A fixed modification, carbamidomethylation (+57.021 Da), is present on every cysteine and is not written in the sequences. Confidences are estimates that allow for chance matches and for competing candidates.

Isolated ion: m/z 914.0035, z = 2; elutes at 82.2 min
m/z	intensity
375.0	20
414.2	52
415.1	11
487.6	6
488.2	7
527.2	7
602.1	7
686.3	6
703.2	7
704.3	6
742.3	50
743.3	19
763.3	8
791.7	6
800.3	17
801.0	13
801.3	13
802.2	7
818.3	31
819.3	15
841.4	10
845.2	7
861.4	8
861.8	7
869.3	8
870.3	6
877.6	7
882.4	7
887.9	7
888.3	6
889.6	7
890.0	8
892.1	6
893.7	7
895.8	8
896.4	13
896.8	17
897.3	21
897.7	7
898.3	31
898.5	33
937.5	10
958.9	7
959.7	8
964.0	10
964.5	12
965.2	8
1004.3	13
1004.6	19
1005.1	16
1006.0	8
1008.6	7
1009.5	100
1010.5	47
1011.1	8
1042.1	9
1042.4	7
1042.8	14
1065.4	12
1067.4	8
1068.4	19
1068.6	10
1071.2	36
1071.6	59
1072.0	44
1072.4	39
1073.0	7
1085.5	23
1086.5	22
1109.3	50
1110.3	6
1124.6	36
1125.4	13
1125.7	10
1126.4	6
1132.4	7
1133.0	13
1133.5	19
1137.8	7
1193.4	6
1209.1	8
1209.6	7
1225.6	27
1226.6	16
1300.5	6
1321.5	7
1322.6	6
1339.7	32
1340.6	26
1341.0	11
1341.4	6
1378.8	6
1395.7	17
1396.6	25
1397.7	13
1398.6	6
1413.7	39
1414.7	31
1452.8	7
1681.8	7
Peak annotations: {"y4": 414.2, "y5": 527.2, "y7": 742.3, "y8": 841.4, "y10": 1009.5, "y11": 1124.6, "y12": 1225.6, "y13": 1339.7, "y14": 1452.8, "b3": 375.0, "b4": 488.2, "b5": 602.1, "b6": 703.2, "b7": 818.3, "b10": 1085.5, "b12": 1300.5, "b13": 1413.7, "y13-H2O": 1321.5, "b6-NH3": 686.3, "b7-H2O": 800.3, "b8-H2O": 897.3, "b10-H2O": 1067.4, "b10-NH3": 1068.4, "b13-H2O": 1395.7, "b13-NH3": 1396.6, "y4 13C": 415.1, "y7 13C": 743.3, "b7 13C": 819.3, "y10 13C": 1010.5, "y12 13C": 1226.6, "y13 13C": 1340.6, "b13-NH3 13C": 1397.7, "b13 13C": 1414.7}
Peptide matches:
  INFLNTDPAVSQIPAVK (confident, 99%)
PTMs: none | Chemical formula: C83H135N21O25 | Calculated monoisotopic mass: 1825.9938 Da | Precursor mass error: -0.7 ppm | Backbone bonds with an ion: 9 of 16 | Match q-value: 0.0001 | Precursor neutral mass: 1825.992 Da | Residues whose order the peaks leave open: I1-F3, P8-A9, S11-Q12, P14-K17

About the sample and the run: Organism: Rhizobium cf. leguminosarum. The proteins underwent trypsin digestion. The instrument in this experiment was LTQ Orbitrap Elite; ions were fragmented by CID. Fragment tolerance: 0.5 m/z.